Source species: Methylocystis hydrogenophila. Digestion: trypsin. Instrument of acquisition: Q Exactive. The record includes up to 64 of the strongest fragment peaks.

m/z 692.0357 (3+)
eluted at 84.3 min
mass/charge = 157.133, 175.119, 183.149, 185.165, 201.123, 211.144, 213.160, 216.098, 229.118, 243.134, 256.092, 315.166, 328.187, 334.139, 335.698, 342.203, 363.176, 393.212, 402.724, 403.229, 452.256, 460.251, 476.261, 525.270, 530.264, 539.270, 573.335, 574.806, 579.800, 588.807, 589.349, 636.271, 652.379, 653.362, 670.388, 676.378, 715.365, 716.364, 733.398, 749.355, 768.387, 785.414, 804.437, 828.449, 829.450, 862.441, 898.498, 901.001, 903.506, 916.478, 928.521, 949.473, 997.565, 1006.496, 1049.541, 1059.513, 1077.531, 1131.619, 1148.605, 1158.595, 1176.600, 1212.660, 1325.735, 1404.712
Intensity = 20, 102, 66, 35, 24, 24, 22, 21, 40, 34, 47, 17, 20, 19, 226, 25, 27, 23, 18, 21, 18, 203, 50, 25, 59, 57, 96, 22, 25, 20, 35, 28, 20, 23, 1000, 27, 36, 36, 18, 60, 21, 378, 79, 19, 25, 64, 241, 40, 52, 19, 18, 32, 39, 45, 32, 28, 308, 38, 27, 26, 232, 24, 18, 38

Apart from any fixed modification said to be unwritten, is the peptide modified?
Modifications to report: none.

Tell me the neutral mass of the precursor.
(m/z − 1.00728) × 3 = 2073.085 Da.

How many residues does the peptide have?
21 residues in total.

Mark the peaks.
y1 = 175.12, int PI-CO = 183.15, int VI-CO = 185.17, int LS = 201.12, int PI = 211.14, int VI = 213.16, int SGA = 216.10, int ID = 229.12, b3-H2O = 256.09, int SGAV = 315.17, int VID = 328.19, y6 2+ = 335.70, int PGAH = 363.18, y7 2+ = 393.21, y3 = 403.23, y4 = 460.25, int PGAHI = 476.26, b12-H2O 2+ = 530.26, b12 2+ = 539.27, y5 = 573.34, b13-H2O 2+ = 579.80, b13 2+ = 588.81, int PGAHIL = 589.35, b7 = 636.27, y6-H2O = 652.38, y6-NH3 = 653.36, y6 = 670.39, b8 = 749.36, y7-NH3 = 768.39, y7 = 785.41, b9 = 862.44, y8 = 898.50, y18 2+ = 901.00, b10 = 949.47, y9 = 997.57, b11 = 1006.50, a12 = 1049.54, b12-H2O = 1059.51, b12 = 1077.53, a13 = 1148.61, b13-H2O = 1158.60, b13 = 1176.60, y12 = 1212.66, y13 = 1325.74, b15 = 1404.71

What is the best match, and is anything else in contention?
GSEPGAHILSGAVIDPIGLDR, near certain

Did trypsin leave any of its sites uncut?
Zero missed sites.